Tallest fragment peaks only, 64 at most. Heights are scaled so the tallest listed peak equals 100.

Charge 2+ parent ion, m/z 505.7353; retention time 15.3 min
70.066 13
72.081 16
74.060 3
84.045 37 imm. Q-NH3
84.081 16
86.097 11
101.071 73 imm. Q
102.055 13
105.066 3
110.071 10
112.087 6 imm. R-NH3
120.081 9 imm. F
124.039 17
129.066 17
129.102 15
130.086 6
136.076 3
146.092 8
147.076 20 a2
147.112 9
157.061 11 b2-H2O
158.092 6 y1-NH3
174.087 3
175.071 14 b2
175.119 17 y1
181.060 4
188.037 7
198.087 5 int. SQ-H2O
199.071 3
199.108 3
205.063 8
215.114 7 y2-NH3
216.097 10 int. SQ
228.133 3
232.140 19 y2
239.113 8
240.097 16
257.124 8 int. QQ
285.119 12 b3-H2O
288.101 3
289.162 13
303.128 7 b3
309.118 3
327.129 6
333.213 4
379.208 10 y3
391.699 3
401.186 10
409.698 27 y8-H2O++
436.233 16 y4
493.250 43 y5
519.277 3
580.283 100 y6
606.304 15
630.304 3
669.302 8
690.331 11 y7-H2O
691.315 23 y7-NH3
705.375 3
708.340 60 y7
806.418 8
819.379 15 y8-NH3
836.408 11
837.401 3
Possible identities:
  SSQQSGGFGR [high, 99%]
Modified residues: none | Chemical formula: C40H63N15O16 | Theoretical neutral mass: 1009.4577 Da | Mass error: -1.7 ppm | Bond coverage: 8 of 9 | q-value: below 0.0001 | Source protein: ADD (MEDL_12448, A0A8S3QPR8) | Protein positions: 96-105 | Species: Mytilus edulis | Measured neutral mass: 1009.456 Da | Residues the ladder does not order: none

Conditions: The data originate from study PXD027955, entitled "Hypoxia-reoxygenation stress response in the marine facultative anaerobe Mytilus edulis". The biological material was derived from Mytilus edulis. Sample details: material: digestive gland mitochondria; extract: phosphoprotein enrichment; treatment: normoxic control. Protease for the digest: trypsin. The spectra were recorded on Q Exactive.